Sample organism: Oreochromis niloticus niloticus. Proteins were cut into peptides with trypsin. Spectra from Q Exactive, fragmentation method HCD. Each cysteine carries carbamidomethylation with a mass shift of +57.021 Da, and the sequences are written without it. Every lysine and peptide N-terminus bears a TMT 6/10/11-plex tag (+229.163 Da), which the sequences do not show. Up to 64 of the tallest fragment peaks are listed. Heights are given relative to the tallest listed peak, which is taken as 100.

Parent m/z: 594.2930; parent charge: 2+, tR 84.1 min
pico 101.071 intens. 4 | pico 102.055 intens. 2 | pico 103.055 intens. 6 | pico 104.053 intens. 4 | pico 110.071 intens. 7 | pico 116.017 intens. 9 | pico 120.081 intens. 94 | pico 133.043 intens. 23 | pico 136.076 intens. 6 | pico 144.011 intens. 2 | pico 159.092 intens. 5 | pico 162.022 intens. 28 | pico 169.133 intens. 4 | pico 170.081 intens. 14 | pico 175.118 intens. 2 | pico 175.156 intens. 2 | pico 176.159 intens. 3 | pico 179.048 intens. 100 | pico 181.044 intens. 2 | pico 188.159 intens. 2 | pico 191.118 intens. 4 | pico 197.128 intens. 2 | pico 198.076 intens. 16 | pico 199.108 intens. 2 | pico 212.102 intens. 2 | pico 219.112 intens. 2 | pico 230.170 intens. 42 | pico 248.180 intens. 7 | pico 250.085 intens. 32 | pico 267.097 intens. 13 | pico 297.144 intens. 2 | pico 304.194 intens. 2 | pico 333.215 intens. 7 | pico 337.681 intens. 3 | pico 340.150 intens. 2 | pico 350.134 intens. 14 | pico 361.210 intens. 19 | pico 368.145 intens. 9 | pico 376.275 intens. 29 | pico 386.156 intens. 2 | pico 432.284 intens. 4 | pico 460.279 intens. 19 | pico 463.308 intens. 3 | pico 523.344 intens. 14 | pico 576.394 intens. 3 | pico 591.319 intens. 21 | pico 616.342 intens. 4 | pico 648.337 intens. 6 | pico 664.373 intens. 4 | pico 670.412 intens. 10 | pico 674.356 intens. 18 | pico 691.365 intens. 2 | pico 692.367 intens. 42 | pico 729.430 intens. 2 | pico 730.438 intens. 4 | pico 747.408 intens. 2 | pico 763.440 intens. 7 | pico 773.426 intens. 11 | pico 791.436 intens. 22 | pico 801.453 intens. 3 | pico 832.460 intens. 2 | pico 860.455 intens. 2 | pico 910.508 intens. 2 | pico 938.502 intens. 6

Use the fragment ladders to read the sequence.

Given a precursor m/z of 594.2930 and a charge of 2+, the neutral mass equals 1186.571 Da.

Here is the b series, read from the N-terminus and starting from a proton (1.007):
b1 361.210: +360.203 = M with the terminal +229.16
b2 460.279: +99.069 = V
b3 591.319: +131.040 = M
b4 692.367: +101.048 = T
b5 791.436: +99.069 = V
b6 938.502: +147.066 = F
Interval from the last b ion to the full peptide (MH+ less H2O): 231.07 = tentatively A + C(+57.02), order unknown

That gives MVMTVF<231.07>; these steps do not settle the rest.

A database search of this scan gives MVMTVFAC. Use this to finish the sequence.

AC[Carbamidomethyl] weighs 231.068, for the gap of 231.07.
The peptide's calculated mass is 1186.575 Da.

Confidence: 99%
Ion assignments: 104.053 (immonium M), 120.081 (immonium F), 133.043 (immonium C(cam)), 179.048 (y1), 191.118 (internal FA-CO), 219.112 (internal FA), 230.170 (whole tag), 250.085 (y2), 333.215 (a1), 361.210 (b1), 432.284 (a2), 460.279 (b2), 591.319 (b3), 664.373 (a4), 674.356 (b4-H2O), 692.367 (b4), 763.440 (a5), 773.426 (b5-H2O), 791.436 (b5), 910.508 (a6), 938.502 (b6)